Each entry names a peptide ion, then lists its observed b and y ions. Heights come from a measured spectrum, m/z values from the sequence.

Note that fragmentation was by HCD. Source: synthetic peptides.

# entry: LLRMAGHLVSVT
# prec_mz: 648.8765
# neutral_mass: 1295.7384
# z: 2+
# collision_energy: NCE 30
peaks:
(446.763 1.00) <b8++>
(390.221 0.90) <b7++>
(496.297 0.54) <b9++>
(539.813 0.53) <b10++>
(779.435 0.29) <b7>
(892.519 0.13) <b8>
(589.347 0.08) <b11++>
(991.587 0.07) <b9>
(219.134 0.05) <y2>
(642.376 0.05) <b6>
(110.071 0.03) <immonium H>
(120.066 0.02) <y1>
(306.166 0.02) <y3>
(405.234 0.02) <y4>
(585.354 0.02) <b5>
(1078.619 0.02) <b10>
(227.175 0.01) <b2>
(383.277 0.01) <b3>
//

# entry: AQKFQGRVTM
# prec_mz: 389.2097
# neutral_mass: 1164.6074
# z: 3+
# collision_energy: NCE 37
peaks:
(838.424 1.00) <y7>
(563.297 0.79) <y5>
(691.356 0.69) <y6>
(150.058 0.29) <y1>
(251.106 0.16) <y2>
(200.103 0.11) <b2>
(506.276 0.08) <y4>
(483.763 0.05) <y8++>
(350.174 0.03) <y3>
(966.519 0.03) <y8>
(408.727 0.02) <b7++>
//

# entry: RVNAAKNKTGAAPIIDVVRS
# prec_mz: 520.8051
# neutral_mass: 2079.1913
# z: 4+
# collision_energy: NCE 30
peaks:
(575.315 1.00) <y5>
(696.907 0.98) <b14++>
(427.246 0.72) <b13+++>
(591.839 0.69) <b12++>
(688.399 0.69) <y6>
(460.288 0.29) <y4>
(361.219 0.19) <y3>
(449.771 0.15) <y8++>
(441.257 0.13) <b4>
(464.941 0.10) <b14+++>
(520.809 0.10) <y10++>
(640.365 0.09) <b13++>
(512.294 0.08) <b5>
(801.483 0.08) <y7>
(344.703 0.07) <y6++>
(556.320 0.06) <b11++>
(810.963 0.06) <b16++>
(394.895 0.05) <b12+++>
(540.978 0.05) <b16+++>
(898.536 0.05) <y8>
(262.151 0.03) <y2>
(370.220 0.03) <b3>
(753.449 0.03) <b15++>
(106.050 0.02) <y1>
(256.651 0.02) <b5++>
(441.767 0.02) <b8++>
(502.635 0.02) <b15+++>
(754.432 0.02) <b7>
(492.291 0.01) <b9++>
(547.321 0.01) <y16+++>
//

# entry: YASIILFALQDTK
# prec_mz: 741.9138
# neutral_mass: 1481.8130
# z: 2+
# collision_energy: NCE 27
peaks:
(935.520 1.00) <y8>
(822.436 0.86) <y7>
(1048.604 0.79) <y9>
(675.367 0.39) <y6>
(1248.720 0.34) <y11>
(235.108 0.32) <b2>
(322.140 0.31) <b3>
(604.330 0.22) <y5>
(435.224 0.19) <b4>
(491.246 0.18) <y4>
(548.308 0.16) <b5>
(1161.688 0.13) <y10>
(363.187 0.12) <y3>
(248.160 0.09) <y2>
(1319.757 0.05) <y12>
(147.113 0.04) <y1>
(661.392 0.04) <b6>
(808.460 0.02) <b7>
(879.497 0.02) <b8>
(992.582 0.01) <b9>
//

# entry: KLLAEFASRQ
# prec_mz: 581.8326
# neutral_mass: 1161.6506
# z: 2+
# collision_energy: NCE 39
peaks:
(921.479 1.00) <y8>
(808.395 0.81) <y7>
(608.315 0.46) <y5>
(1034.563 0.41) <y9>
(737.358 0.35) <y6>
(461.247 0.18) <y4>
(147.076 0.15) <y1>
(242.186 0.15) <b2>
(355.270 0.10) <b3>
(390.210 0.07) <y3>
(303.178 0.04) <y2>
(426.307 0.04) <b4>
(555.350 0.01) <b5>
//

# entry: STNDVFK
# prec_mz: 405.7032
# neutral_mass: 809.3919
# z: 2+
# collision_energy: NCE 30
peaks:
(622.320 1.00) <y5>
(294.181 0.82) <y2>
(147.113 0.39) <y1>
(189.087 0.36) <b2>
(508.277 0.27) <y4>
(723.367 0.27) <y6>
(393.250 0.23) <y3>
(418.157 0.07) <b4>
(362.187 0.03) <y6++>
//

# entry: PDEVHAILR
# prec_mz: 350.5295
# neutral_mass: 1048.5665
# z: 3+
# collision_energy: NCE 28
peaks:
(472.324 1.00) <y4>
(476.764 0.74) <y8++>
(305.195 0.66) <y5++>
(609.383 0.50) <y5>
(401.287 0.43) <y3>
(289.632 0.33) <b5++>
(354.729 0.24) <y6++>
(175.119 0.23) <y1>
(342.130 0.23) <b3>
(288.203 0.22) <y2>
(441.198 0.16) <b4>
(708.452 0.13) <y6>
(213.087 0.11) <b2>
(419.251 0.07) <y7++>
(325.151 0.05) <b6++>
(649.294 0.05) <b6>
(578.257 0.04) <b5>
//